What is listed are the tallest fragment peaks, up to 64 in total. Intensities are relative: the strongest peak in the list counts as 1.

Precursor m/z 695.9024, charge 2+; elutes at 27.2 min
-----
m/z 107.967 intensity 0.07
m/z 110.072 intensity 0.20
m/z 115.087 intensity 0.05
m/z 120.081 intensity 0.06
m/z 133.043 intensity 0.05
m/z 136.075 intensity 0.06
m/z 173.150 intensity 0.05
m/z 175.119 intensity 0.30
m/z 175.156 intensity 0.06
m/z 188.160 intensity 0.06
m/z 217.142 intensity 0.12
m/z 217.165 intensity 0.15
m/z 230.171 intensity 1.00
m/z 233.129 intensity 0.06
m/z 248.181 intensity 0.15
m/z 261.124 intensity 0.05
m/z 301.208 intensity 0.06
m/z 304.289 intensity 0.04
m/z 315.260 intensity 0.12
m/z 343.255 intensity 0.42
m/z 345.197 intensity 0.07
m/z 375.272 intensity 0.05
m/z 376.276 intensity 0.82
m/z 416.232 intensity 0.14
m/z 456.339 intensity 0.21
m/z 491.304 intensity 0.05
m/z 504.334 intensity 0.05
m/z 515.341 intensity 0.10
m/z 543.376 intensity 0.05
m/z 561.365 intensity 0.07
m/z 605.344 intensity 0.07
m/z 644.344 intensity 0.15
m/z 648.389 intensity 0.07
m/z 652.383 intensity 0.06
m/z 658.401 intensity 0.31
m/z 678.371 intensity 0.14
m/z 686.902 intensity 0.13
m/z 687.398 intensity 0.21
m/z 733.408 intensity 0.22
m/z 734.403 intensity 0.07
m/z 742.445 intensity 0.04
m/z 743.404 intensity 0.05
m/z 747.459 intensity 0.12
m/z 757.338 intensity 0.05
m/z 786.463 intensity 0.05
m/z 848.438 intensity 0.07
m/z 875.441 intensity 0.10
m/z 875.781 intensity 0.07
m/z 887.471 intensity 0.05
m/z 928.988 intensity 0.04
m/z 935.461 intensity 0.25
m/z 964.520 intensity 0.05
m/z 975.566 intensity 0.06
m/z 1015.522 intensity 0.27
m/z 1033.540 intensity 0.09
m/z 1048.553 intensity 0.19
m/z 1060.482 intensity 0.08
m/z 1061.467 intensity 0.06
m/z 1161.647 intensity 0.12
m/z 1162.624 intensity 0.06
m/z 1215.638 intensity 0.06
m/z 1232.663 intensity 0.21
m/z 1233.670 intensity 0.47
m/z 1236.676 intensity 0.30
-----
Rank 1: (+229.16)-LISDQNDK(+229.16), probability 99%
Calculated monoisotopic mass: 1389.7869 Da
Explained intensity: 49%
Protein match: Lamin B2 (Lmnb2, D3ZLC1)
Precursor neutral mass: 1389.790 Da
Ions assigned: 230.171 (intact tag); 376.276 (y(1)); 343.255 (b(1)); 658.401 (b(4)); 1015.522 (b(7)); 935.461 (y(6)); 733.408 (y(4)); 687.398 (precursor-NH3++); 456.339 (b(2)); 1048.553 (y(7)); 686.902 (precursor-H2O++); 315.260 (a(1)); 848.438 (y(5)); 605.344 (y(3)); 543.376 (b(3)); 491.304 (y(2)); 786.463 (b(5))

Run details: The sample analysed here came from Rattus norvegicus. Experimental condition: material: adenohypophysis; multiplexed conditions: negative control and GnRH (gonadorelin) treated. Digestion enzyme: trypsin. The mass spectrometer used was Q Exactive HF, with HCD as the fragmentation method.